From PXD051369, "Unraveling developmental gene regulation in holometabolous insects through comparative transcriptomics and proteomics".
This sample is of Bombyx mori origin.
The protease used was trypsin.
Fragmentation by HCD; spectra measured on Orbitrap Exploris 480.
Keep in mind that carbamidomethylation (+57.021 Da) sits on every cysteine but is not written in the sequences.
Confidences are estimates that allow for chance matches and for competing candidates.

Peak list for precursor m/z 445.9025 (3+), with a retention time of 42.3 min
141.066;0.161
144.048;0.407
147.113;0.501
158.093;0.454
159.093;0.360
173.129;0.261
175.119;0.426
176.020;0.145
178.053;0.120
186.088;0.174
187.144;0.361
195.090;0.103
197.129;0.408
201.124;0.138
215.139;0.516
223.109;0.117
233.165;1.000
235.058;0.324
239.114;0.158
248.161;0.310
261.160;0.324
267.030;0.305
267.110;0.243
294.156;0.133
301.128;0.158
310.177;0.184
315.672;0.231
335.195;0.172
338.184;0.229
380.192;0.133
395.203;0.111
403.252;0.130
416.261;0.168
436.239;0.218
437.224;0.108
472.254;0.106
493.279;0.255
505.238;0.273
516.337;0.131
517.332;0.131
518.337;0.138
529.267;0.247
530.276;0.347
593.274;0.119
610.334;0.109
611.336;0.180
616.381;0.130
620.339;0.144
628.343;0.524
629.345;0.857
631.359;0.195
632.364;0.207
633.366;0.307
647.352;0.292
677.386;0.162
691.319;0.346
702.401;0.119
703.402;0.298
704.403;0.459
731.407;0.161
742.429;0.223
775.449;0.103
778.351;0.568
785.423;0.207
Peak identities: 147.113 is y1 +K; 248.161 is y2 +T; 593.274 is y5 +TED; 267.110 is b2 +HE; 380.192 is b3 +I; 493.279 is b4 +I; 315.672 is b5++ +H; 239.114 is a2
Possible sequences:
1. HEIIHLTEDTK	90%
Mods: none | Error: +2.0 ppm | Bond coverage: 7 of 10 | Measured neutral mass: 1334.686 Da